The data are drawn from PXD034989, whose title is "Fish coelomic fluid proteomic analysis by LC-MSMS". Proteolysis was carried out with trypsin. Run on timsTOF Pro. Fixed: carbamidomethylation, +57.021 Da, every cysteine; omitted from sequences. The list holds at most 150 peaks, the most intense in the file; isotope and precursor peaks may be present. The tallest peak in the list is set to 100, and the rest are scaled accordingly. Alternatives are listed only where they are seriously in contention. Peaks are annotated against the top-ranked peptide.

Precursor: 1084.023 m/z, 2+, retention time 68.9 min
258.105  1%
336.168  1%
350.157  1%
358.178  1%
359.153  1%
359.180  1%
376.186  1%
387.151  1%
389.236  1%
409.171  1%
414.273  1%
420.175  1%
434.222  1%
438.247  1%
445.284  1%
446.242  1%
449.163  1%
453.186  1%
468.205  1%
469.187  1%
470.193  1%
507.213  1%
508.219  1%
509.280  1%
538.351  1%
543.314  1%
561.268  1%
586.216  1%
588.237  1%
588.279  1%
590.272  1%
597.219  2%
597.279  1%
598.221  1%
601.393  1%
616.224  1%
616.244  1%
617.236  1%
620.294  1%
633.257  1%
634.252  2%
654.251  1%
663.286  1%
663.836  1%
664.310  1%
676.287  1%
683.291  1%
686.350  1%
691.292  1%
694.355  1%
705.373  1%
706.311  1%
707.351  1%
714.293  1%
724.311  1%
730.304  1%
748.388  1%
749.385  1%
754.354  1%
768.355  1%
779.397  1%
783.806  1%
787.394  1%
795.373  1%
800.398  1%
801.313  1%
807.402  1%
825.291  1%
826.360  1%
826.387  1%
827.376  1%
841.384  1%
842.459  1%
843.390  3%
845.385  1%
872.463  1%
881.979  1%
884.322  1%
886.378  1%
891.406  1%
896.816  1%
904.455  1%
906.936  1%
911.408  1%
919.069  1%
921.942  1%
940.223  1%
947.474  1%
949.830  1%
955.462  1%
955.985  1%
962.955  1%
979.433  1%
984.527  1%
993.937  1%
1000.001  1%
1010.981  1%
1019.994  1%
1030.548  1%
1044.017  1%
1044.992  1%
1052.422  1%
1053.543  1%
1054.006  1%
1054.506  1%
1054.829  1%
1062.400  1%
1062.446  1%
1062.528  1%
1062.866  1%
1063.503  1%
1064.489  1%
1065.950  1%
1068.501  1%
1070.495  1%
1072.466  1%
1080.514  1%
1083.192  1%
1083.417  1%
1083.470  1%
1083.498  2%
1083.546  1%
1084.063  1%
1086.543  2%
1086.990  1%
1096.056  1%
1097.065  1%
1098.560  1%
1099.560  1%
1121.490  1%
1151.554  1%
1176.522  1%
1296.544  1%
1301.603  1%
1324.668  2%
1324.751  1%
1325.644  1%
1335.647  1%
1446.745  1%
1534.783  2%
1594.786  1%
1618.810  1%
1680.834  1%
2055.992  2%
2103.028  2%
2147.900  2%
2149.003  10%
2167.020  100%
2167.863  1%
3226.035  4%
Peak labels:
434.222 → y3 +CVR
872.463 → y7
1098.560 → y9 +PE
1324.668 → y11 +PE
1534.783 → y13 +PL
955.462 → y16 2+ +EVM(+15.99)
1019.994 → y17 2+ +E
258.105 → b2 +QE
387.151 → b3 +E
633.257 → b5 +VM(+15.99)
730.304 → b6 +P
843.390 → b7 +L
1010.981 → y17-H2O 2+
468.205 → b4-H2O
469.187 → b4-NH3
616.224 → b5-NH3
779.397 → b7-CH4SO
826.360 → b7-NH3
359.153 → a3
1099.560 → y9 13C
Proposed peptide: QEEVM(+15.99)PLPEPEPVIECVR
Confidence: 0.60
Not ruled out: none
Observed mass: 2166.031 Da